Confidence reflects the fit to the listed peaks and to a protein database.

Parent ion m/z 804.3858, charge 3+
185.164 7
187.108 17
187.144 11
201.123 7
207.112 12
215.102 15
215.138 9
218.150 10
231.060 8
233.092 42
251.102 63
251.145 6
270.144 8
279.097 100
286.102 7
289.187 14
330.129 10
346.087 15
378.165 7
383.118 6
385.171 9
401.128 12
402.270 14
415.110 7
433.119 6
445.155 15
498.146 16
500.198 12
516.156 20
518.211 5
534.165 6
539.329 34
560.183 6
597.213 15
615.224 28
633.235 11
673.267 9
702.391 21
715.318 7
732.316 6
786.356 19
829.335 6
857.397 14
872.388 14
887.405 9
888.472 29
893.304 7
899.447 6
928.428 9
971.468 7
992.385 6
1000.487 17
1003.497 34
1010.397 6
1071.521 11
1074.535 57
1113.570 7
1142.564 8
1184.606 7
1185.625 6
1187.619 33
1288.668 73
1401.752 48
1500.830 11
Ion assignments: y2 218.150, y3 289.187, y4 402.270, y5 539.329, y6 702.391, y7 888.472, y8 1003.497, y9 1074.535, y10 1187.619, y11 1288.668, y12 1401.752, y13 1500.830, b2 279.097, b3 378.165, b9 1010.397, y2-17 201.123, b9-18 992.385, a2 251.102, DV-28 internal 187.108, IT-28 internal 187.144, DV internal 215.102, IT internal 215.138, DD internal 231.060, HL internal 251.145, DVD internal 330.129, DDD internal 346.087, DDDS internal 433.119, DVDD internal 445.155
Top hit: YDVDDDSTVITLADWYHLAAK (99%)
Modified residues: none
Molecular formula: C109H159N25O37
Precursor mass error: +1.1 ppm
Intensity explained: 63%
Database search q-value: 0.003
Protein match: laccase (lcc1, A0A1X9J0N4)
Residues: 158-178
Observed mass: 2410.136 Da
Termini: one end was not made by the enzyme
Residues the ladder does not order: Y1-D2, D4-T8, A20-K21

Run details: The sample was prepared from Coriolopsis gallica. Conditions of this sample: strain: CLBE55 (BRFM 3473); material: culture supernatant (secretome); medium: M7 medium with 300 µM CuSO4. Protease used: trypsin. The measurements were made on Q Exactive HF.